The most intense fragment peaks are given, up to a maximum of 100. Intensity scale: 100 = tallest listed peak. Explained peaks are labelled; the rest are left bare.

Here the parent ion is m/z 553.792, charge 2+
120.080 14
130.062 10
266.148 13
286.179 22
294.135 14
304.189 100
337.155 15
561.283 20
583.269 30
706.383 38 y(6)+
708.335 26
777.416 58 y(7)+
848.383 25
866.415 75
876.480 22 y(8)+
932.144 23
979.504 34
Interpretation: ETVAEM[Oxidation]LGLK, 0.90
Molecular formula: C47H83N11O17S
Theoretical neutral mass: 1105.5689 Da
Bond coverage: 3 of 9
Protein's organism: Drosophila melanogaster
Residues whose order the peaks leave open: E1-T2, E5-K10

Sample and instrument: Sample species: Drosophila melanogaster. Sample conditions: strain: S2 cells; material: nuclear extract; extract: immunoprecipitation eluate. Enzymatic digestion was performed using trypsin. Mass spectrometer: Orbitrap Fusion Lumos.